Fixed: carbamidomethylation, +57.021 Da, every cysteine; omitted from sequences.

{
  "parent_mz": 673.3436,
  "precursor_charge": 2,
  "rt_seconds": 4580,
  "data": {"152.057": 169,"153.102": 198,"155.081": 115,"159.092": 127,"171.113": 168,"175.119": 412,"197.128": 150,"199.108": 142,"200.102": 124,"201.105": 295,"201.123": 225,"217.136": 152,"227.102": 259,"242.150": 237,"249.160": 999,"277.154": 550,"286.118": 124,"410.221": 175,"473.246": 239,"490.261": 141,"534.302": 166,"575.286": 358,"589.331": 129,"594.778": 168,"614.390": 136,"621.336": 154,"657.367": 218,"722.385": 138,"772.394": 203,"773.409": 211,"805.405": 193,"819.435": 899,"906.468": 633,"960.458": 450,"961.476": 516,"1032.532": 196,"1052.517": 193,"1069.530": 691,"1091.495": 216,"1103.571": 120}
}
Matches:
1. LYYSPTSPYVR: 0.99
PTMs: none
Theoretical neutral mass: 1344.6714 Da
Precursor mass error: +0.9 ppm
Explained intensity: 47%
Bonds covered: 7 of 10
Protein match: Glutathione S-transferase family protein (SPO0270, Q5LX57)
Organism: Ruegeria pomeroyi
Ions assigned:
mz,ion
171.113,internal PT-28
175.119,y1
199.108,internal PT
249.160,a2
277.154,b2
410.221,y7^2+
534.302,y4
621.336,y5
722.385,y6
819.435,y7
906.468,y8
1069.530,y9

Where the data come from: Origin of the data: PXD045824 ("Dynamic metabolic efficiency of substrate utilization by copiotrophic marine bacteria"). Species in the dataset: Alteromonas macleodii and Ruegeria pomeroyi DSS-3. Experimental condition: strain: DSS-3; material: cells; medium: glucose + acetate. For digestion, trypsin was used. Spectrometer: Orbitrap Fusion.